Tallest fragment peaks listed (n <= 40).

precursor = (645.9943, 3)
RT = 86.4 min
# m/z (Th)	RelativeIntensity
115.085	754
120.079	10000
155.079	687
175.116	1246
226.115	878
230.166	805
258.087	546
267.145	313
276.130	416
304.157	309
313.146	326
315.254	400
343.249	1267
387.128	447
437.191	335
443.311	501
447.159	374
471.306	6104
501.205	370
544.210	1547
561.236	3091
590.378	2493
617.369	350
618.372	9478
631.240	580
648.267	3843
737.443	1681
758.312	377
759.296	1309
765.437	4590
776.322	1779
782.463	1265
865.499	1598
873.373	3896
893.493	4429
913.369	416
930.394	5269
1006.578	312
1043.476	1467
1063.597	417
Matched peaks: 175.12: y1 | 304.16: y2 | 561.24: y4 | 648.27: y5 | 776.32: y6 | 873.37: y7 | 437.19: y7(2+) | 930.39: y8 | 1043.48: y9 | 343.25: b1 | 471.31: b2 | 618.37: b3 | 765.44: b4 | 893.49: b5 | 1006.58: b6 | 1063.60: b7 | 447.16: y3-NH3 | 544.21: y4-NH3 | 631.24: y5-NH3 | 758.31: y6-H2O | 759.30: y6-NH3 | 913.37: y8-NH3 | 315.25: a1 | 443.31: a2 | 590.38: a3 | 737.44: a4 | 865.50: a5 | 155.08: int. GP | 226.12: int. PQ | 258.09: int. PC[Carbamidomethyl] | 276.13: int. QF | 313.15: int. PQS | 387.13: int. PC[Carbamidomethyl]E | 120.08: imm F | 230.17: cleaved tag
Possible peptides:
  [TMT6plex]-LQFFQIGPQSPC[Carbamidomethyl]ER (99%)
Modifications: a TMT 6/10/11-plex tag on the N-terminus and carbamidomethylation on C12 | Elemental formula: C84[13C]4H135N22[15N]O24S | Error: -13.7 ppm | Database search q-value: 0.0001 | Species: Mus musculus | Measured neutral mass: 1934.961 Da | Order not fixed by the main ion series: P11-C12

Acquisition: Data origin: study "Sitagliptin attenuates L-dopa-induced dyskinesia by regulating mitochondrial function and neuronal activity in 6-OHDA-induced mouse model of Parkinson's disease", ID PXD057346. The biological material was derived from Mus musculus. Sample details: run type: fraction series; material: striatum; mixed conditions: vehicle + L-dopa and sitagliptin + L-dopa; fraction: fraction 01. The protease here was trypsin. Instrument: Orbitrap Exploris 240 (fragmentation by HCD).